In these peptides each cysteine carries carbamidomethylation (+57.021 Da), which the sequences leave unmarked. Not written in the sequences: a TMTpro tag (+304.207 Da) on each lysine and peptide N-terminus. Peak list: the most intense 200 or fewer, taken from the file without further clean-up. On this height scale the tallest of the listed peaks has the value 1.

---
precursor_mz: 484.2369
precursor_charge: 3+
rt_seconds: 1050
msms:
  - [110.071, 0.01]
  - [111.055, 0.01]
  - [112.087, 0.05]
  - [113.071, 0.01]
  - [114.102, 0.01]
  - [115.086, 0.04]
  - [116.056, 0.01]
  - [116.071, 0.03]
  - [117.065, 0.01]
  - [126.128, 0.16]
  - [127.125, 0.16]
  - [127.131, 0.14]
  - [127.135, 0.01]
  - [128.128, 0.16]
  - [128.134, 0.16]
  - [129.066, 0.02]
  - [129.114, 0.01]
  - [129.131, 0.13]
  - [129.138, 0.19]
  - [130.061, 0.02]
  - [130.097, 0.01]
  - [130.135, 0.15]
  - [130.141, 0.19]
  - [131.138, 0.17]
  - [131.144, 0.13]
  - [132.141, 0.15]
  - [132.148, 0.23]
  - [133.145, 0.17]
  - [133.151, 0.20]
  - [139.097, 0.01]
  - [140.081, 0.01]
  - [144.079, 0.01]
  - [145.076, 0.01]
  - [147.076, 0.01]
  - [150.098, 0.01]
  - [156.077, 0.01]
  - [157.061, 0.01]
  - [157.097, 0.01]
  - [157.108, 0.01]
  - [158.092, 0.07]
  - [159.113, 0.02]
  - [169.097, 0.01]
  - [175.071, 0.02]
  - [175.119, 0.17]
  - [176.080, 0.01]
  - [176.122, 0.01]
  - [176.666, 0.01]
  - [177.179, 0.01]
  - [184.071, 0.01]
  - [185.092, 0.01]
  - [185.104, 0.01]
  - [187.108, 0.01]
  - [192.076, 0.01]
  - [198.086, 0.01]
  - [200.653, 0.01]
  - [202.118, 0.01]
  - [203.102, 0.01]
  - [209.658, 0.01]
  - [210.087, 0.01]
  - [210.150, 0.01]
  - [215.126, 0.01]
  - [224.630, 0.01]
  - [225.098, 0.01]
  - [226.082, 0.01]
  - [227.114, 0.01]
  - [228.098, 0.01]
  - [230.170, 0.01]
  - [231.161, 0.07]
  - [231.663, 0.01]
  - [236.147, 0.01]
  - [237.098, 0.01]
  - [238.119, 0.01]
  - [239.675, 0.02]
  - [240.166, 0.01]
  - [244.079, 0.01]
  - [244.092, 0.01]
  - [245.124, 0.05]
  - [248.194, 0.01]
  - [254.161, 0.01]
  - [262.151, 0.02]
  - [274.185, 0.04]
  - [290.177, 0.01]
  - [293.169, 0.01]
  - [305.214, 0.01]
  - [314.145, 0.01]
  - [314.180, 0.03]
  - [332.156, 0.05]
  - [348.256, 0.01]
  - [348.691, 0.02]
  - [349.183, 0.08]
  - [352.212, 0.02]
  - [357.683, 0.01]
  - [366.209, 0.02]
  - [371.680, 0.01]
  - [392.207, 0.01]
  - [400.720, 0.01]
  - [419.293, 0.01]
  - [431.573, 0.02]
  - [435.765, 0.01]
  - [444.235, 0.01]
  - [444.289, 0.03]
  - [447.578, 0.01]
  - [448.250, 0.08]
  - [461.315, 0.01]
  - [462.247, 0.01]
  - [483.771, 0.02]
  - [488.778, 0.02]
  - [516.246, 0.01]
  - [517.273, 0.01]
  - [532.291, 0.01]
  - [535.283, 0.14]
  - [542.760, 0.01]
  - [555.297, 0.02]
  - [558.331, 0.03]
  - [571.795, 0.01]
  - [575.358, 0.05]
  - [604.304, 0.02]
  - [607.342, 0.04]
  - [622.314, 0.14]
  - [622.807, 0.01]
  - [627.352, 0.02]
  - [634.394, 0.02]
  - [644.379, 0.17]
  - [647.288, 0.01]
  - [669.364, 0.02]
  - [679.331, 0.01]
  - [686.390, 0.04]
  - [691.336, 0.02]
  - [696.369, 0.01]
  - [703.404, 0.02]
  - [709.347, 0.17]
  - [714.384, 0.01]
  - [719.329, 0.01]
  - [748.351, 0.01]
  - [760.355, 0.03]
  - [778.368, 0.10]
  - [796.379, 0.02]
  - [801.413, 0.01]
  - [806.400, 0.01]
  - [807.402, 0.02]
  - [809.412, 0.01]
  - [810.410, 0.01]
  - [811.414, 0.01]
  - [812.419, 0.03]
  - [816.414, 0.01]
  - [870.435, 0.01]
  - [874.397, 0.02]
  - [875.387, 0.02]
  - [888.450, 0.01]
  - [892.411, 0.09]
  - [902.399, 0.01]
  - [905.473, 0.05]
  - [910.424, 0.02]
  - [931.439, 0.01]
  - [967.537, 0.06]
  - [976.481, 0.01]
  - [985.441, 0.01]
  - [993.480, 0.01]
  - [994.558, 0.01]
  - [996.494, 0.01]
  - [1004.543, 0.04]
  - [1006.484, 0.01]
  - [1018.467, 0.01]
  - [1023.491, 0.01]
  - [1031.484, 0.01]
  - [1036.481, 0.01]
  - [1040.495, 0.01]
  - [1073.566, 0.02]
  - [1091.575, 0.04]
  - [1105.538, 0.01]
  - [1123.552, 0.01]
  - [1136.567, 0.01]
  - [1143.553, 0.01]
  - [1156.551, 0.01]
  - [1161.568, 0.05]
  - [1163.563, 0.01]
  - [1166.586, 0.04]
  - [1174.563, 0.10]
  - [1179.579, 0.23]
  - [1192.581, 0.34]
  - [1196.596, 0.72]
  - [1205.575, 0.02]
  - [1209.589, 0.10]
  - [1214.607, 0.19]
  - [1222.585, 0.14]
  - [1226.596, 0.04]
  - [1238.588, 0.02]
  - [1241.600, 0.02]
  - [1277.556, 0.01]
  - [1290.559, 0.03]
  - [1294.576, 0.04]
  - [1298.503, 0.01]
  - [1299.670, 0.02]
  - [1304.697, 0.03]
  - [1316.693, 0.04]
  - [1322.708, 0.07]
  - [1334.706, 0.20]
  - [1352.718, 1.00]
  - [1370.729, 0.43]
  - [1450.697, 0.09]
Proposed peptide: RNS(ph)SSSVSSR
Chance of being right: 0.95
Competing matches: RNSS(ph)SSVSSR (0.05)
Too few site-determining ions to place the modification firmly.
Modified residues: phosphorylation on S3 | Elemental formula: C47[13C]7H97N18[15N]2O24P | Theoretical neutral mass: 1449.6898 Da | Error: -0.6 ppm | Share of listed intensity explained: 45% | Source protein: Rho GTPase-activating protein 7 (Dlc1, Q63744) | Species: Rattus norvegicus | Precursor neutral mass: 1449.689 Da | Residues the ladder does not order: none
Ion assignments under the best match:
mz,ion
112.087,imm R-NH3
126.128,tag reporter
127.125,tag reporter
127.131,tag reporter
127.135,tag reporter
128.128,tag reporter
128.134,tag reporter
129.114,imm R
129.131,tag reporter
129.138,tag reporter
130.135,tag reporter
130.141,tag reporter
131.138,tag reporter
131.144,tag reporter
132.141,tag reporter
132.148,tag reporter
133.145,tag reporter
133.151,tag reporter
157.108,y_1-H2O
158.092,y_1-NH3
175.119,y_1
176.122,y_1 13C
224.630,y_4++
231.161,b_1++
231.663,b_1++ 13C
245.124,y_2-NH3
262.151,y_2
305.214,cleaved tag
332.156,y_3-NH3
349.183,y_3
366.209,b_4-H3PO4++
371.680,b_3++
448.250,y_4
461.315,b_1
517.273,y_5-H2O
535.283,y_5
542.760,b_7-H2O++
558.331,b_2-NH3
575.358,b_2
604.304,y_6-H2O
622.314,y_6
644.379,b_3-H3PO4
691.336,y_7-H2O
709.347,y_7
778.368,y_8-H3PO4
892.411,y_9-H3PO4
905.473,b_6-H3PO4
985.441,b_6-H2O
1004.543,b_7-H3PO4
1091.575,b_8-H3PO4
1450.697,precursor

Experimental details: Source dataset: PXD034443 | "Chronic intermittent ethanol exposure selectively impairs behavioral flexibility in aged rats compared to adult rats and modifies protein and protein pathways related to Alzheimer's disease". Organism(s): Rattus norvegicus. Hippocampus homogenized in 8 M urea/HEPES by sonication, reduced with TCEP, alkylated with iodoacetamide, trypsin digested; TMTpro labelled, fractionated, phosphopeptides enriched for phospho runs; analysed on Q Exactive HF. Recorded for this sample: material: hippocampus; time: aged (70 weeks old at start); extract: phosphopeptide enrichment; tmt mix: ethanol gavage and water gavage rats; fraction: 4. The digesting enzyme was trypsin. The mass spectrometer was Q Exactive HF.